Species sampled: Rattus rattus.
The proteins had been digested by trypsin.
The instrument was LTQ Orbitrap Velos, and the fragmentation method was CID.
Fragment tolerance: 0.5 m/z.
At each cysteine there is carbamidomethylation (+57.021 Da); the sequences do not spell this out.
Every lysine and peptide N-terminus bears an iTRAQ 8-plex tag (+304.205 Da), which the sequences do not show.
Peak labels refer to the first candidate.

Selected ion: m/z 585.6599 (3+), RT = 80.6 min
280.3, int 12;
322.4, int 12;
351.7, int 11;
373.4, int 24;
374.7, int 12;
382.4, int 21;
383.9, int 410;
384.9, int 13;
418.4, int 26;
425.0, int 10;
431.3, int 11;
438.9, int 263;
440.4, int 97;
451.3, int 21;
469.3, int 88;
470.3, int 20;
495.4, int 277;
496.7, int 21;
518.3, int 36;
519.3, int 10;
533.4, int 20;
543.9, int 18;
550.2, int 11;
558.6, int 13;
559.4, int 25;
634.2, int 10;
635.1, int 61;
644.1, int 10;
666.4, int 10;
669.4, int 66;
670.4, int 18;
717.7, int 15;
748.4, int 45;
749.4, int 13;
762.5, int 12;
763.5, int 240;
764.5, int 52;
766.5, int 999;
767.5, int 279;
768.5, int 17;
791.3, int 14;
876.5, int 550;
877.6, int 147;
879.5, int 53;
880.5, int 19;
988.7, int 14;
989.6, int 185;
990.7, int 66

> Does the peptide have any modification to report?
Yes. On the peptide: oxidation on M11.

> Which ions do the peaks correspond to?
y3+ at 469.3; y6+ at 766.5; y6++ at 383.9; y7+ at 879.5; y7++ at 440.4; b1+ at 418.4; b2+ at 533.4; b4+ at 763.5; b4++ at 382.4; b5+ at 876.5; b5++ at 438.9; b6+ at 989.6; b6++ at 495.4; y3-H2O+ at 451.3; y6-H2O+ at 748.4; b9-H2O++ at 635.1; y3+ isotope at 470.3; y6-H2O+ isotope at 749.4; b4+ isotope at 764.5; y6+ isotope at 767.5; b5+ isotope at 877.6; y7+ isotope at 880.5; b6+ isotope at 990.7

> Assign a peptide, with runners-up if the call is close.
* IDTEILPSLFM[Oxidation]R: 99%

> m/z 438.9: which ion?
The m/z 438.9 peak is b5++, meaning the first 5 residues (IDTEI), charge 2+.